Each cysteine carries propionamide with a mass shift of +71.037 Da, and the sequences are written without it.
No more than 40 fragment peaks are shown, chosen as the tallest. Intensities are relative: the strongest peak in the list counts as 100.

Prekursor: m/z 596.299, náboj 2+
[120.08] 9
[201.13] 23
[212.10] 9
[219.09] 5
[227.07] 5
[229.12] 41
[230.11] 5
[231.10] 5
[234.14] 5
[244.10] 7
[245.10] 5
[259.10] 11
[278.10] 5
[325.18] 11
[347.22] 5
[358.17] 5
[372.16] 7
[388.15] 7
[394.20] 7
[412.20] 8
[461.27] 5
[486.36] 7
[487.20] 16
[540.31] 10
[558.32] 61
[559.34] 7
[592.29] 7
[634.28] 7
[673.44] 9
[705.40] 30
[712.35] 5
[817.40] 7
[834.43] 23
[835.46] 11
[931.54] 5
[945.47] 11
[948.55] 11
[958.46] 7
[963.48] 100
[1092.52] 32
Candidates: {"VEEEFPNLSK": "very high, 99%"}
Formula: C53H82N12O19 | Calculated monoisotopic mass: 1190.5819 Da | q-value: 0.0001 | Source protein: creatine kinase (ckma, A0A8C4GJ74) | Location: 16-25 | Order not shown by the fragments: S9-K10
Peak annotations: y3 = 347.22; y4 = 461.27; y5 = 558.32; y6 = 705.40; y7 = 834.43; y8 = 963.48; y9 = 1092.52; b2 = 229.12; b4 = 487.20; b5 = 634.28; b8 = 958.46; y5-H2O = 540.31; y7-NH3 = 817.40; y8-H2O = 945.47; a2 = 201.13; immonium F = 120.08

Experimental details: Organism of origin: Dicentrarchus labrax. Experimental condition: run type: pooled QC. Digestion enzyme: trypsin. The instrument in this experiment was TripleTOF 5600.